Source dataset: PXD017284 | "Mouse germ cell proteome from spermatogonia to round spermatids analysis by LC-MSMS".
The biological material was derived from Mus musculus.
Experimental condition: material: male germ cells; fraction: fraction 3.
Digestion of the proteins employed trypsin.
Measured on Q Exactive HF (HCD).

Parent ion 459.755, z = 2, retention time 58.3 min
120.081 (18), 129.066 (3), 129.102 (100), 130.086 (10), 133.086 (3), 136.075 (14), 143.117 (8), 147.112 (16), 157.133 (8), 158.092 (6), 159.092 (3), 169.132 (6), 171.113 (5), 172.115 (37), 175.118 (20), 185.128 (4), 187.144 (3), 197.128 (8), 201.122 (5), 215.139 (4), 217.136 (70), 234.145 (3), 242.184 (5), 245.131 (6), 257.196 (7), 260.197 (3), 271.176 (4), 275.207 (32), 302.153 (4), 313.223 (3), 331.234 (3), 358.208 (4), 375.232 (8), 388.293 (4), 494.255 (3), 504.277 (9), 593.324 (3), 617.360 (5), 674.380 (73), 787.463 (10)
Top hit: MIGLESLR
Posterior probability: 99%
Elemental formula: C39H71N11O12S | Monoisotopic mass: 917.5004 Da | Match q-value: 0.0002 | Source protein: Volume-regulated anion channel subunit LRRC8D (Lrrc8d, Q8BGR2)
Assignments:
| m/z | ion |
|---|---|
| 143.117 | int(IG-CO) |
| 158.092 | y1-NH3 |
| 171.113 | int(IG) |
| 175.118 | y1 |
| 201.122 | int(SL) |
| 217.136 | a2 |
| 245.131 | b2 |
| 271.176 | y2-NH3 |
| 302.153 | b3 |
| 358.208 | y3-NH3 |
| 375.232 | y3 |
| 504.277 | y4 |
| 617.360 | y5 |
| 674.380 | y6 |
| 787.463 | y7 |